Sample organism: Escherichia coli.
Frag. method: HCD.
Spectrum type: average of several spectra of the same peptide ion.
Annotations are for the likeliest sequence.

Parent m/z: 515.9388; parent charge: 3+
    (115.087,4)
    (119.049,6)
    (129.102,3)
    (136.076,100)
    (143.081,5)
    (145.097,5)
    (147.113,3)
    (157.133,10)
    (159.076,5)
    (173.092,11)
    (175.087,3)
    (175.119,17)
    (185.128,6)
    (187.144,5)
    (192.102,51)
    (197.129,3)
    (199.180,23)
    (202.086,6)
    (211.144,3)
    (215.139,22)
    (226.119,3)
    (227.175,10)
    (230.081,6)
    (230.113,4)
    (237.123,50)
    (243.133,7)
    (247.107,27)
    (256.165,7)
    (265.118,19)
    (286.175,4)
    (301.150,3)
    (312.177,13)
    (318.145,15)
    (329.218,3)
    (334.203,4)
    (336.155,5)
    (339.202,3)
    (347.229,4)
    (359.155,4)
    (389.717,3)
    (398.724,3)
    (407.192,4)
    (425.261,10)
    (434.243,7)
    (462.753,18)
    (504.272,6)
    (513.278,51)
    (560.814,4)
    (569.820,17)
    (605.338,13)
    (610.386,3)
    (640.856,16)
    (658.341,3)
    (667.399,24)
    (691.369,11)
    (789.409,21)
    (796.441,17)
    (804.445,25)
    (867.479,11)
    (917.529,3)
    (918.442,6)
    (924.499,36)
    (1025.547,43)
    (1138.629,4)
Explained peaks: {"175.119": "y_1", "312.177": "y_2", "425.261": "y_3", "265.118": "b_2", "336.155": "b_3", "407.192": "b_4", "247.107": "b_2-18", "318.145": "b_3-18", "237.123": "a_2", "230.113": "int. TGA", "256.165": "int. AAI", "286.175": "int. AIT", "359.155": "int. TGAE", "136.076": "imm(Y)"}
What it could be: {"YTAAITGAEGK(+58.01)IHR": "90%"}
Mods: carboxymethylation on K11
Formula: C67H108N20O22
Calculated monoisotopic mass: 1544.7947 Da
Bonds covered: 6 of 13
Source protein: Small ribosomal subunit protein bS6 (rpsF, P02358)
Position in protein: 25-38
Protein's organism: Escherichia coli
Residues the ladder does not order: Y1-T2, I5-K11